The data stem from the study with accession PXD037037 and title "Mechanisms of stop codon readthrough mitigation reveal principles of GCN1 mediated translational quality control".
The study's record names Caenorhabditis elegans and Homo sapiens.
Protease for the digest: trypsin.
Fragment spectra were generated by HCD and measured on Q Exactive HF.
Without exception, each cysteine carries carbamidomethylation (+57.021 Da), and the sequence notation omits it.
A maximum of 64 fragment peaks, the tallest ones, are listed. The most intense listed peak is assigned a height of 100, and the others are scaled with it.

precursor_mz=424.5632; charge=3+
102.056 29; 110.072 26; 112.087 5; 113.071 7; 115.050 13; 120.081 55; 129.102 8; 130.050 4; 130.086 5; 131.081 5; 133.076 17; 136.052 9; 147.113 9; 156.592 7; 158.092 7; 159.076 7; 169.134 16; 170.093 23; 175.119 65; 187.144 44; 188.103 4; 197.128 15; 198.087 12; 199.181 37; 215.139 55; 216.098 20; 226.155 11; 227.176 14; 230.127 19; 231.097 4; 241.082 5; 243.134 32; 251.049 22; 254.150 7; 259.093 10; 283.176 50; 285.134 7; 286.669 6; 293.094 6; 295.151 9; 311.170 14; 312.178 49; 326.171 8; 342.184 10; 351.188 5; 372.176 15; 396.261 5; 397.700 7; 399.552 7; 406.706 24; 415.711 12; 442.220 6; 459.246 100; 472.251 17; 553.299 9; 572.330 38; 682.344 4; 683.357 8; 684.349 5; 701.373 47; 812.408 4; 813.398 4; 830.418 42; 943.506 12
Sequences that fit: {"GGTLLEEIFHR": "very high, 99%"}
Theoretical neutral mass: 1270.6670 Da
Precursor mass error: +0.6 ppm
Intensity explained: 81%
Backbone bonds with an ion: 9 of 10
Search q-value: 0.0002
Protein: Putative acid phosphatase 5 (pho-5, Q10944)
Protein positions: 247-257
Species: Caenorhabditis elegans
Precursor neutral mass: 1270.668 Da
Order not shown by the fragments: none
Fragment ions:
y1	175.119
y2	312.178
y2 2+	156.592
y3	459.246
y3 2+	230.127
y4	572.330
y4 2+	286.669
y5	701.373
y5 2+	351.188
y6	830.418
y6 2+	415.711
y7	943.506
y7 2+	472.251
b2	115.050
b3	216.098
y1-NH3	158.092
y2-NH3	295.151
y3-NH3	442.220
y5-H2O	683.357
y5-NH3	684.349
y5-H2O 2+	342.184
y6-H2O	812.408
y6-H2O 2+	406.706
b3-H2O	198.087
b4-H2O	311.170
b6-H2O	553.299
b7-H2O	682.344
a3	188.103
internal-GT-CO	131.081
internal-GT	159.076
internal-TL-CO	187.144
internal-TL-H2O	197.128
internal-LL-CO	199.181
internal-TL	215.139
internal-LL	227.176
internal-EE-CO	231.097
internal-EE-H2O	241.082
internal-LE	243.134
internal-EE	259.093
internal-FH	285.134
internal-LEE	372.176
immonium E	102.056
immonium H	110.072
immonium R-NH3	112.087
immonium F	120.081